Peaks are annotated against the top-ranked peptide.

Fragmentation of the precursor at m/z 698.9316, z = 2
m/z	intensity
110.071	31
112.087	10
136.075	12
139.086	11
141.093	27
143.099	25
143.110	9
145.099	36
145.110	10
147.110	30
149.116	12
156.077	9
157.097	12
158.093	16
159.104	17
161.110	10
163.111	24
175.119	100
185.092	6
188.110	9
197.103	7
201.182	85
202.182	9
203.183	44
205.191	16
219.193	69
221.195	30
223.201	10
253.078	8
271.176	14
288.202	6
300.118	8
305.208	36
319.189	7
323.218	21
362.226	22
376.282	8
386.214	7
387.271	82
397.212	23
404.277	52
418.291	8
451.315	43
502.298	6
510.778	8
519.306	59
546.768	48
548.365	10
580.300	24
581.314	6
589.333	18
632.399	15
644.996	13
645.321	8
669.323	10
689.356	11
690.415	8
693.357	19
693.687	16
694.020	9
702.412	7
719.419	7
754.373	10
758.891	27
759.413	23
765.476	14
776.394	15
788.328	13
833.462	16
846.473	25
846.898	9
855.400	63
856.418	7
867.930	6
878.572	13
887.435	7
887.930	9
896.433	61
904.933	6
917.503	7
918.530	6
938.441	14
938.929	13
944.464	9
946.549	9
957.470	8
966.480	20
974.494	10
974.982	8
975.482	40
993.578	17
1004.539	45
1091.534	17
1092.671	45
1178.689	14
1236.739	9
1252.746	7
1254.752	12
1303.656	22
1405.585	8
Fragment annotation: 451.315 (y(1) +K[+304.2054]) | 765.476 (y(4) +SNI) | 878.572 (y(5) +I) | 993.578 (y(6) +D) | 404.277 (b(1) +[+304.2054]-V) | 519.306 (b(2) +D) | 632.399 (b(3) +I) | 719.419 (b(4) +S) | 833.462 (b(5) +N) | 946.549 (b(6) +I) | 376.282 (a(1)) | 690.415 (precursor-17(2+))
Possible peptides:
- [+304.2054]-VDISNIK[+304.2054] - probable
Modifications: an iTRAQ 8-plex tag on the N-terminus and an iTRAQ 8-plex tag on K7 | Formula: C48[13C]14H109N15[15N]2O18 | Error: -4.3 ppm | Matched intensity: 13% | Bonds covered: 6 of 6 | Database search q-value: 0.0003 | Organism: Penaeus vannamei

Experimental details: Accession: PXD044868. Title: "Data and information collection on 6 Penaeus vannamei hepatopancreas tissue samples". The biological material was derived from Penaeus vannamei. Experimental condition: material: hepatopancreas; treatment: white spot syndrome virus infection; time: 12 h post infection. The peptides result from digestion with trypsin. What were the spectra measured on? Q Exactive HF.